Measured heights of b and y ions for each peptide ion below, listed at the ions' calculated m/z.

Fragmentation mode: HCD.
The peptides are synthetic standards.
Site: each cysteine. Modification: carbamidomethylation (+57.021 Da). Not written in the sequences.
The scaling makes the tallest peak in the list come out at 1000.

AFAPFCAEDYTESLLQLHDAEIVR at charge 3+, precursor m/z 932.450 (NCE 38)
[175.12,556] [y1]
[219.11,1000] [b2]
[274.19,97] [y2]
[290.15,158] [b3]
[387.20,82] [b4]
[387.27,206] [y3]
[420.22,217] [y7^2+]
[516.31,105] [y4]
[587.35,860] [y5]
[597.34,113] [y10^2+]
[702.38,622] [y6]
[839.44,918] [y7]
[952.52,708] [y8]
[1080.58,514] [y9]
[1193.66,448] [y10]
[1306.75,97] [y11]
[1393.78,179] [y12]
[1522.82,103] [y13]
[1623.87,107] [y14]

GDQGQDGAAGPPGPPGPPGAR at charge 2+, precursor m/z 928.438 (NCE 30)
[173.06,17] [b2]
[175.12,58] [y1]
[246.16,11] [y2]
[301.11,71] [b3]
[358.14,52] [b4]
[400.23,65] [y4]
[486.19,61] [b5]
[497.28,151] [y5]
[500.27,218] [y11^2+]
[528.78,21] [y12^2+]
[554.30,56] [y6]
[601.22,52] [b6]
[651.36,135] [y7]
[729.28,81] [b8]
[748.41,303] [y8]
[778.38,14] [y18^2+]
[800.32,82] [b9]
[805.43,107] [y9]
[842.41,18] [y19^2+]
[857.34,81] [b10]
[902.48,285] [y10]
[999.54,904] [y11]
[1056.56,1000] [y12]
[1108.47,25] [b13]
[1127.60,671] [y13]
[1198.63,104] [y14]
[1205.52,13] [b14]
[1255.65,259] [y15]
[1370.68,202] [y16]
[1555.76,13] [y18]

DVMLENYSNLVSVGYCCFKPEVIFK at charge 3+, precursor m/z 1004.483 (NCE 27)
[147.11,172] [y1]
[215.10,667] [b2]
[346.14,1000] [b3]
[459.23,330] [b4]
[732.43,235] [y6]
[774.37,458] [y12^2+]
[867.42,520] [y14^2+]
[916.96,475] [y15^2+]
[1030.52,236] [y17^2+]
[1074.04,670] [y18^2+]
[1155.57,337] [y19^2+]
[1212.59,536] [y20^2+]
[1277.11,592] [y21^2+]

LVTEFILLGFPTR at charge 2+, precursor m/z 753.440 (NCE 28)
[175.12,49] [y1]
[213.16,264] [b2]
[314.21,83] [b3]
[373.22,315] [y3]
[443.25,94] [b4]
[520.29,250] [y4]
[577.31,1000] [y5]
[590.32,148] [b5]
[690.39,464] [y6]
[703.40,187] [b6]
[803.48,595] [y7]
[816.49,135] [b7]
[916.56,355] [y8]
[929.57,66] [b8]
[1063.63,258] [y9]
[1192.67,130] [y10]
[1293.72,379] [y11]

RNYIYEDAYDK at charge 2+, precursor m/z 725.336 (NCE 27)
[147.11,401] [y1]
[262.14,666] [y2]
[425.20,252] [y3]
[434.21,32] [b3]
[477.72,91] [b7^2+]
[496.24,613] [y4]
[513.24,25] [b8^2+]
[547.30,253] [b4]
[611.27,191] [y5]
[710.36,166] [b5]
[740.31,47] [y6]
[839.40,249] [b6]
[903.37,121] [y7]
[954.43,1000] [b7]
[1025.47,668] [b8]
[1188.53,539] [b9]
[1293.56,39] [y10]
[1303.56,683] [b10]

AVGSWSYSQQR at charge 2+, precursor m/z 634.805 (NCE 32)
[171.11,375] [b2]
[175.12,157] [y1]
[228.13,94] [b3]
[303.18,62] [y2]
[315.17,64] [b4]
[431.24,63] [y3]
[477.73,51] [y7^2+]
[501.25,27] [b5]
[518.27,341] [y4]
[681.33,478] [y5]
[751.34,46] [b7]
[768.36,1000] [y6]
[954.44,479] [y7]
[1041.47,157] [y8]
[1098.50,965] [y9]

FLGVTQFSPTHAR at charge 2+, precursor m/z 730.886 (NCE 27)
[175.12,135] [y1]
[246.16,77] [y2]
[261.16,264] [b2]
[318.18,432] [b3]
[417.25,139] [b4]
[484.26,41] [y4]
[518.30,69] [b5]
[522.76,234] [y9^2+]
[572.30,91] [y10^2+]
[581.32,320] [y5]
[600.81,535] [y11^2+]
[646.36,85] [b6]
[657.35,178] [y12^2+]
[668.35,465] [y6]
[793.42,54] [b7]
[815.42,587] [y7]
[880.46,38] [b8]
[943.47,411] [y8]
[1044.52,1000] [y9]
[1200.61,384] [y11]
[1215.62,49] [b11]
[1286.65,64] [b12]

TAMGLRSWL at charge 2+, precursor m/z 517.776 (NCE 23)
[132.10,160] [y1]
[173.09,567] [b2]
[304.13,76] [b3]
[431.73,497] [y7^2+]
[452.23,106] [b8^2+]
[467.25,52] [y8^2+]
[561.31,104] [y4]
[630.34,41] [b6]
[674.40,84] [y5]
[717.37,36] [b7]
[731.42,597] [y6]
[862.46,1000] [y7]
[903.45,160] [b8]
[933.50,59] [y8]